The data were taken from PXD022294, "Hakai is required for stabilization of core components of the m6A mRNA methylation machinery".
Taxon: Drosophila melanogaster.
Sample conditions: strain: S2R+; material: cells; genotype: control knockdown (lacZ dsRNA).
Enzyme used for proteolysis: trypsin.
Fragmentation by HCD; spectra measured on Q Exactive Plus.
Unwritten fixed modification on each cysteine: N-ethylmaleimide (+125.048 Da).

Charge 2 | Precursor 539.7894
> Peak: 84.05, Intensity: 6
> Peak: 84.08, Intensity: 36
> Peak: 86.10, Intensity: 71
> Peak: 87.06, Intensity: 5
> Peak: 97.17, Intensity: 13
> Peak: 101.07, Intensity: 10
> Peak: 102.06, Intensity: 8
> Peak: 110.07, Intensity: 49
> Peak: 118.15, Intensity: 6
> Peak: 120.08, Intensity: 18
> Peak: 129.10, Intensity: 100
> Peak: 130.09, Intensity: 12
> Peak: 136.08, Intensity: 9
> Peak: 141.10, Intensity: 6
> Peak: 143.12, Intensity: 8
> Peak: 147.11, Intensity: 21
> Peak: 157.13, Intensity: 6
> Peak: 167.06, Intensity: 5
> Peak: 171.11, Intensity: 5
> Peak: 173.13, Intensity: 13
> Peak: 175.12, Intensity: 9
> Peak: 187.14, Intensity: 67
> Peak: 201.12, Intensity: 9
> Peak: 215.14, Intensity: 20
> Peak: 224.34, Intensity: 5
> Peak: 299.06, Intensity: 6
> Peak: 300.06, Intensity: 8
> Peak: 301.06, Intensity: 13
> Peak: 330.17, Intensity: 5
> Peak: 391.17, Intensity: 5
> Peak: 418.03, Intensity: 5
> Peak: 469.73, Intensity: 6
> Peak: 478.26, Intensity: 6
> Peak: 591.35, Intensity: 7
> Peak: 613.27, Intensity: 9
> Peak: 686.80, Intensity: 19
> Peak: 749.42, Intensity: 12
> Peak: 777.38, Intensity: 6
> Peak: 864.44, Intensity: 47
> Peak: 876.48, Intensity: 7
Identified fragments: immonium L/I = 86.10, y1 = 175.12, a2 = 187.14, b2 = 215.14, b3 = 330.17, y4 = 478.26, y5 = 591.35, y7 = 749.42, y8 = 864.44
Best match: TLDGTLTTTR
Probability: 99%
Next best: none in contention
Modified residues: none
Formula: C44H79N13O18
Calculated monoisotopic mass: 1077.5666 Da
Bond coverage: 5 of 9
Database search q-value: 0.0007
Precursor neutral mass: 1077.564 Da
Order taken from the database: T1-L2, G4-T5